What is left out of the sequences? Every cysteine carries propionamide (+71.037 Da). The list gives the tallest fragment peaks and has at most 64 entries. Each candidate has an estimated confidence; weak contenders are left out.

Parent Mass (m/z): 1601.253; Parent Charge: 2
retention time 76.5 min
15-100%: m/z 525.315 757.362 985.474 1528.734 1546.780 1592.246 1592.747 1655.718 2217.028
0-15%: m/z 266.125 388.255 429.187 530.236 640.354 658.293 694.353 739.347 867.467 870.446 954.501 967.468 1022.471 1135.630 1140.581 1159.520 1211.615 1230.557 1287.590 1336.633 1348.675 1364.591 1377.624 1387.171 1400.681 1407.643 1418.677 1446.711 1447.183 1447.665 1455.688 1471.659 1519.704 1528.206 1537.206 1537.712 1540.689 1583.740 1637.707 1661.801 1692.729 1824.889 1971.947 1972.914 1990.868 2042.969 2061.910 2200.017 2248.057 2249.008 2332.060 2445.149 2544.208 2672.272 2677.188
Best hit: YQHTGAVLDCAFYDPTHAWSGGLDHQLK - 0.99
Matched intensity: 84%
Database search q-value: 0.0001
Protein match: Mitotic checkpoint protein BUB3 (BUB3, O43684)
Ions assigned: 266.125: QH internal | 388.255: y3 | 429.187: b3 | 525.315: y4 | 530.236: b4 | 658.293: b6 | 739.347: b7-H2O | 757.362: b7 | 867.467: y8 | 870.446: b8 | 954.501: y9 | 967.468: b9-H2O | 985.474: b9 | 1140.581: y10 | 1159.520: b10 | 1211.615: y11 | 1230.557: b11 | 1336.633: y24++ | 1348.675: y12 | 1377.624: b12 | 1387.171: y25++ | 1447.183: y26-NH3++ | 1455.688: y26++ | 1471.659: b26++ | 1519.704: y27++ | 1528.206: b27++ | 1540.689: b13 | 1546.780: y14 | 1592.246: parent-H2O++ | 1592.747: parent-NH3++ | 1637.707: b14-H2O | 1655.718: b14 | 1661.801: y15 | 1824.889: y16 | 1971.947: y17 | 1990.868: b17 | 2042.969: y18 | 2061.910: b18 | 2200.017: y19-NH3 | 2217.028: y19 | 2332.060: y20 | 2445.149: y21 | 2544.208: y22 | 2672.272: y24 | 2677.188: b24

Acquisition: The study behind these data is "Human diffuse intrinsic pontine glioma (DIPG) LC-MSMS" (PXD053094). Derived from Homo sapiens. The sample: material: anti-Flag immunoprecipitate from whole-cell lysate; extract: Flag affinity pull-down, SDS-PAGE gel bands. Proteolysis: trypsin. Run on Q Exactive HF, fragmented with HCD.